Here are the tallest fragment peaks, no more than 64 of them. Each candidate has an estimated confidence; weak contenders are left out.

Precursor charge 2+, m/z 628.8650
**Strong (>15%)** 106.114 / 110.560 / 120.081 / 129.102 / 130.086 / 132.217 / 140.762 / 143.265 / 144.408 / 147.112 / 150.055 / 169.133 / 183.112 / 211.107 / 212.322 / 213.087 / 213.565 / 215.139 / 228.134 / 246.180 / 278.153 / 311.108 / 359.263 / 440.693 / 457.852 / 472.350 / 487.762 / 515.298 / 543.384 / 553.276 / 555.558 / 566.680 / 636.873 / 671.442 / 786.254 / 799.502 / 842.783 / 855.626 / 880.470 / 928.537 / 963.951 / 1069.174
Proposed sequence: LNTEQQALLVK (0.99)
Calculated monoisotopic mass: 1255.7136 Da
Mass error: +1.5 ppm
Bond coverage: 9 of 10
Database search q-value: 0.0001
Order not fixed by the main ion series: L1-N2
Fragment ions: y1 +K at 147.11; y2 +V at 246.18; y3 +L at 359.26; y4 +L at 472.35; y5 +A at 543.38; y6 +Q at 671.44; y7 +Q at 799.50; y8 +E at 928.54; y9²⁺ +T at 515.30; b2 +LN at 228.13; y1-H2O at 129.10; y1-NH3 at 130.09; b2-NH3 at 211.11

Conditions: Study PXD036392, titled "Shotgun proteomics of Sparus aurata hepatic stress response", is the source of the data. The sample was sourced from Sparus aurata. Sample conditions: material: liver; trial: overcrowding; time: 54 days. The peptides come from proteins digested with trypsin. Mass spectrometer: Q Exactive.